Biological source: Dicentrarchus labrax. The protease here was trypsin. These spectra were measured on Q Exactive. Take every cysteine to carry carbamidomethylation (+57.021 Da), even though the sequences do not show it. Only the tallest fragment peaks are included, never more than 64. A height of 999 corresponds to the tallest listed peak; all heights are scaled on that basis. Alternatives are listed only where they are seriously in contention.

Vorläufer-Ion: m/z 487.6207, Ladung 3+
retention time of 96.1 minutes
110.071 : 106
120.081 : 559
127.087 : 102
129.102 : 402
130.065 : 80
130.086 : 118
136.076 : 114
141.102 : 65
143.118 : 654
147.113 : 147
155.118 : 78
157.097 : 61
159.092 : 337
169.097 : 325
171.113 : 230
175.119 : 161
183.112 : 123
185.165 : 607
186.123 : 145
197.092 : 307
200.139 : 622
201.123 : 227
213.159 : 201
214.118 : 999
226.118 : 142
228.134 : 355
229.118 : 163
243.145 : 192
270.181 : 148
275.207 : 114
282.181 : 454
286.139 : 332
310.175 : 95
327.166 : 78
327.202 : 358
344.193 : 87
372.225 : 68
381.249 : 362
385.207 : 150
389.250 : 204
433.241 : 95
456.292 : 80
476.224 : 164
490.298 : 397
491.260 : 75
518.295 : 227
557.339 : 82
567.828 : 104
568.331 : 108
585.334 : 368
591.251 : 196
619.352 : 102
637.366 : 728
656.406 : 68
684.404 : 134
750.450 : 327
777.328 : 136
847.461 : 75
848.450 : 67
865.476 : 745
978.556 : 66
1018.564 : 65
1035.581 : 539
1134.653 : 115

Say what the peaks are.
m/z 147.113: y1 +K
m/z 275.207: y2 +K
m/z 389.250: y3 +N
m/z 490.298: y4 +T
m/z 637.366: y5 +F
m/z 750.450: y6 +I
m/z 865.476: y7 +D
m/z 433.241: y7^2+
m/z 978.556: y8 +I
m/z 1035.581: y9 +G
m/z 518.295: y9^2+
m/z 1134.653: y10 +V
m/z 567.828: y10^2+
m/z 214.118: b2 +VN
m/z 327.202: b3 +L
m/z 129.102: y1-H2O
m/z 130.086: y1-NH3
m/z 372.225: y3-NH3
m/z 619.352: y5-H2O
m/z 847.461: y7-H2O
m/z 848.450: y7-NH3
m/z 1018.564: y9-NH3
m/z 197.092: b2-NH3
m/z 310.175: b3-NH3
m/z 186.123: a2
m/z 143.118: internal GI-CO
m/z 157.097: internal VG
m/z 171.113: internal GI
m/z 185.165: internal LV-CO
m/z 200.139: internal NL-CO
m/z 201.123: internal ID-CO
m/z 213.159: internal LV
m/z 228.134: internal NL
m/z 229.118: internal ID
m/z 243.145: internal NK
m/z 270.181: internal LVG
m/z 286.139: internal GID
m/z 344.193: internal TNK
m/z 385.207: internal VGID
m/z 491.260: internal FTNK
m/z 120.081: imm. F
m/z 568.331: y10^2+ isotope

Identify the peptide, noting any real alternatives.
* VNLVGIDIFTNKK (confidence 0.99)

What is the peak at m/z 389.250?
The m/z 389.250 peak is y3, meaning the last 3 residues (NKK), charge 1+.

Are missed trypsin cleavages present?
1, located after K12.

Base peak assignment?
The peak at m/z 214.118 is b2: the first 2 residues (VN), charge 1+.

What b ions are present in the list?
b2 and b3.